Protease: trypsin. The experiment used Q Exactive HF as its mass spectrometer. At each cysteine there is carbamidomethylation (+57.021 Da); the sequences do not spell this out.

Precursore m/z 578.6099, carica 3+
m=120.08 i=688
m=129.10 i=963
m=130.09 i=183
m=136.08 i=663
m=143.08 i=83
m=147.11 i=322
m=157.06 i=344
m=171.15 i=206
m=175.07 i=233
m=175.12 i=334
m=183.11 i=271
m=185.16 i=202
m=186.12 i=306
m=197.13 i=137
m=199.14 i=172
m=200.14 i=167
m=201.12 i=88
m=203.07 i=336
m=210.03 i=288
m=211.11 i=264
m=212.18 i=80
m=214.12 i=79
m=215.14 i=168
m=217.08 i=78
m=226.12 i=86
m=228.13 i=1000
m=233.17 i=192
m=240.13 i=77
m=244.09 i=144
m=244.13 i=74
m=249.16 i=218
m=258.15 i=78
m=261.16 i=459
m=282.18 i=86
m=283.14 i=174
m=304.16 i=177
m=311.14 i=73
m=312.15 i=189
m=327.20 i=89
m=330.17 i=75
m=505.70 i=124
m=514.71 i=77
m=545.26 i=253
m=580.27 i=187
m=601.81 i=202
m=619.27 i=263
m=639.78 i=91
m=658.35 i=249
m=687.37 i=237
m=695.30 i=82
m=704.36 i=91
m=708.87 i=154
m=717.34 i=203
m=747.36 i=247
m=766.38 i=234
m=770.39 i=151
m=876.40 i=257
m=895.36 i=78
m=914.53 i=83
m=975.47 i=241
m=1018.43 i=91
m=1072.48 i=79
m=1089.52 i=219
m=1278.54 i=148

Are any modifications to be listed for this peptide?
Modifications to report: none.

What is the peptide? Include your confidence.
SDDTLLNVEKGEEER, near certain

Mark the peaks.
a2	175.07
y1	175.12
b2	203.07
y2	304.16
DTL-H2O internal	312.15
LNV internal	327.20
DTL internal	330.17
y9 2+	545.26
y10 2+	601.81
y5	619.27
y11 2+	658.35
y12 2+	708.87
y6	747.36
y13 2+	766.38
y7	876.40
y8	975.47
y9-NH3	1072.48
y9	1089.52

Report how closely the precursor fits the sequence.
Theoretical m/z = 578.6111, thus error = -2.1 ppm.